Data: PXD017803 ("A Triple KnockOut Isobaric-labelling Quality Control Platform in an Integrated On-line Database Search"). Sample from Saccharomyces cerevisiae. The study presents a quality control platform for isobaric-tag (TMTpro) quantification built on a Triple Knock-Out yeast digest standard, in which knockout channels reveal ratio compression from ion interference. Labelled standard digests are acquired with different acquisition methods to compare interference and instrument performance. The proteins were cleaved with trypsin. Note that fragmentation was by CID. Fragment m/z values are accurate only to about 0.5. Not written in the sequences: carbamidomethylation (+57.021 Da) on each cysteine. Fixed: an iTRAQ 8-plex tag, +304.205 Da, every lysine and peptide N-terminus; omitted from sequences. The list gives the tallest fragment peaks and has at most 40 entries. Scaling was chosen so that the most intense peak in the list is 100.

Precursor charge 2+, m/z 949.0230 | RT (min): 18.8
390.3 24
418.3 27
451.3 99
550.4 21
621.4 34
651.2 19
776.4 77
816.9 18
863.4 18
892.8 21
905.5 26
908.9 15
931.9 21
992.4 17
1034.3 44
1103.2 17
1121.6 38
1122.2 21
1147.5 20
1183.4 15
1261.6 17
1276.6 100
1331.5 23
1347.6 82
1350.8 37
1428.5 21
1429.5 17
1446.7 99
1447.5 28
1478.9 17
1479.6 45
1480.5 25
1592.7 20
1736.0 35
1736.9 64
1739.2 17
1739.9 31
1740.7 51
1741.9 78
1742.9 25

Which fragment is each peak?
mz,ion
390.3,a1
418.3,b1
451.3,y1
550.4,y2
621.4,y3
776.4,b4
863.4,y5
905.5,b5
992.4,y6
1121.6,y7
1147.5,b7
1276.6,b8
1347.6,b9
1350.8,y9
1446.7,b10
1447.5,b10 isotope
1479.6,y10
1480.5,y10 isotope

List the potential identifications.
IENDEELEAVK - 99%

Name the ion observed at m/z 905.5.
The identity of the m/z 905.5 peak is b5: the first 5 residues (IENDE), charge 1+.

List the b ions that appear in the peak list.
b1, b4, b5, b7, b8, b9 and b10.

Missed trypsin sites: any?
No.

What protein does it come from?
Protein BFR2 (BFR2, Q06631), residues 516 to 526.